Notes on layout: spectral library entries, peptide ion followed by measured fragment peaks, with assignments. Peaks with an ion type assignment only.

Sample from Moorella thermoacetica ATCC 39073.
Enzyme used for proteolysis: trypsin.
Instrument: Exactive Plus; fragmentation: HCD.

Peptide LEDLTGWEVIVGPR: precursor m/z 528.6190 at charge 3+
<pre>
155.081 3 GP internal
158.092 4 y1-NH3
159.078 3 TG internal
159.092 39 W immonium
175.119 28 y1
185.165 20 VI-CO internal
201.123 15 DL-CO internal
213.159 8 VI internal
215.138 21 a2
216.113 4 GW-CO internal
229.118 8 DL internal
243.134 9 b2
244.107 10 GW internal
255.145 12 y2-NH3
271.176 4 y5²⁺
272.171 10 y2
312.165 19 y3-NH3
329.193 71 y3
345.155 3 TGW internal
358.160 14 b3
411.232 8 y4-NH3
428.261 100 y4
443.247 2 a4
471.246 2 b4
541.345 64 y5
572.292 3 b5
629.318 3 b6
640.413 36 y6
751.444 4 y7-H2O
797.380 3 b7-H2O
815.391 9 b7
926.420 2 b8-H2O
944.434 12 b8
1043.507 3 b9
</pre>
Match confidence: 99%

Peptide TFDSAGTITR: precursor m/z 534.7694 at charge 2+
<pre>
74.061 11 a1
86.097 72 L/I immonium
112.087 4 R-NH3 immonium
120.081 26 F immonium
131.082 8 SA-CO internal
158.092 4 y1-NH3
159.077 9 SA internal
175.119 27 y1
215.139 5 TI internal
221.128 100 a2
249.123 15 b2
259.140 3 y2-NH3
263.103 5 FD internal
276.168 3 y2
364.150 6 b3
372.225 3 y3-NH3
490.301 3 y4
547.320 17 y5
618.358 11 y6
705.390 23 y7
802.405 5 y8-H2O
820.415 48 y8
</pre>
Match confidence: 99%